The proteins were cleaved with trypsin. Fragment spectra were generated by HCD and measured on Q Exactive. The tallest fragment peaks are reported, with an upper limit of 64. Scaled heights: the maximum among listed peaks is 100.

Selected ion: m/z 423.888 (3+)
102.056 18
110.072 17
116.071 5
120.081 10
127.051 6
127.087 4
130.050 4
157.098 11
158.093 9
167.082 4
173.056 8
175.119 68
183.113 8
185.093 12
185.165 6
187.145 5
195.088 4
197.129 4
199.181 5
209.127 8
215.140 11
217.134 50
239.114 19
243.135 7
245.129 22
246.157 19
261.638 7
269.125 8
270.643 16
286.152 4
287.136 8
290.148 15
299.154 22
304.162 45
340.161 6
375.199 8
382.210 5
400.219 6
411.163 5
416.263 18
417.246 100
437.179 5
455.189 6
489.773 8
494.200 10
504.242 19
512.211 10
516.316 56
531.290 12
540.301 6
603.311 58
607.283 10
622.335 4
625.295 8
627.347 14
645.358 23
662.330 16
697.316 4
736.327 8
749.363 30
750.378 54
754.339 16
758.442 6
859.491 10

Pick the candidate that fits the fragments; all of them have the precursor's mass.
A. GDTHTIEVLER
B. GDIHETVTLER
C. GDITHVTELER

Selected: A, GDTHTIEVLER. Matched b and y ions: 13 for A, 5 for B and 5 for C.

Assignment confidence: firm
Assignments: {"imm. E": 102.056, "imm. H": 110.072, "y1-NH3": 158.093, "b2": 173.056, "y1": 175.119, "internal-TI-CO": 187.145, "internal-TI-H2O": 197.129, "y3++": 209.127, "internal-TI": 215.140, "internal-TH": 239.114, "internal-IE": 243.135, "y2-H2O": 286.152, "y2-NH3": 287.136, "y2": 304.162, "internal-THT": 340.161, "y3-NH3": 400.219, "b4": 411.163, "y3": 417.246, "internal-DTHT": 455.189, "y8-H2O++": 489.773, "b5-H2O": 494.200, "b5": 512.211, "y4": 516.316, "y9-H2O++": 540.301, "b6-H2O": 607.283, "b6": 625.295, "y5-H2O": 627.347, "y5": 645.358, "b7-H2O": 736.327, "b7": 754.339, "y6": 758.442, "y7": 859.491}